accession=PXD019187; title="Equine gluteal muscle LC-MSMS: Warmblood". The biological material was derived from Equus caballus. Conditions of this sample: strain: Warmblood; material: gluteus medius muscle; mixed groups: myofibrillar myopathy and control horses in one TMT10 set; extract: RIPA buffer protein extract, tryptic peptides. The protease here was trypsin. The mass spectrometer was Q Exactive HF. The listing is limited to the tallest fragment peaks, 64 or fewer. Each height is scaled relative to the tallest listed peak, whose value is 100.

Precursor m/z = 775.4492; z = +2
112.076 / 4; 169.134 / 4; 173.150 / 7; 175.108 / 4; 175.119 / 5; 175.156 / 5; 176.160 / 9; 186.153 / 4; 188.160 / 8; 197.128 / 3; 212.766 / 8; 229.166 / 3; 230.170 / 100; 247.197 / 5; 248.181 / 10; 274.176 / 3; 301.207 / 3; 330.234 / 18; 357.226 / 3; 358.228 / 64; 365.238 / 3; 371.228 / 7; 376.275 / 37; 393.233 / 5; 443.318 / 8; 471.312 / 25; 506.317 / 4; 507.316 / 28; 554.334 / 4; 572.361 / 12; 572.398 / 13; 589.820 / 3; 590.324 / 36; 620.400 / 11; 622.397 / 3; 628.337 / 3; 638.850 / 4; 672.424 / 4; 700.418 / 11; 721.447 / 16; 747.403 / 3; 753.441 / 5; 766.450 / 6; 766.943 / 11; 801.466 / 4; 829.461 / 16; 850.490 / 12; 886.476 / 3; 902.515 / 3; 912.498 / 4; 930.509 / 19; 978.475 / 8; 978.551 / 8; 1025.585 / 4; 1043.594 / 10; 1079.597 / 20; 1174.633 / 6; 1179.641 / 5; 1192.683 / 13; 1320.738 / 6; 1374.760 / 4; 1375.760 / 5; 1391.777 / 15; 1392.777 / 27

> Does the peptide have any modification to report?
Yes: a TMT 6/10/11-plex tag on the N-terminus and a TMT 6/10/11-plex tag on K9.

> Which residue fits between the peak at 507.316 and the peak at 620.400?
The peaks are 113.084 apart, matching leucine or isoleucine (L/I) with residue mass 113.084.

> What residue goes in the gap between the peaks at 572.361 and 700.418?
The interval measures 128.057 and matches glutamine (Q), residue mass 128.059.

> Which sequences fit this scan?
- [TMT6plex]-QITQETIMK[TMT6plex] (0.99)

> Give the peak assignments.
tag ion	230.170
a1	330.234
b1	358.228
y1	376.275
a2	443.318
b2	471.312
y2	507.316
b3	572.361
y3	620.400
a4	672.424
b4	700.418
y4	721.447
parent-H2O^2	766.450
parent-NH3^2	766.943
a5	801.466
b5	829.461
y5	850.490
a6	902.515
b6-H2O	912.498
b6	930.509
y6	978.551
b7-H2O	1025.585
b7	1043.594
y7	1079.597
b8	1174.633
y8	1192.683

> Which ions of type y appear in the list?
y1, y2, y3, y4, y5, y6, y7 and y8.

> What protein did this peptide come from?
Titin (TTN, A0A9L0T4R3), residues 546 to 554.

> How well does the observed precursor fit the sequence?
The calculated m/z equals 775.4548; accordingly, the error equals -7.3 ppm.

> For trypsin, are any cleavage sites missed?
There are none.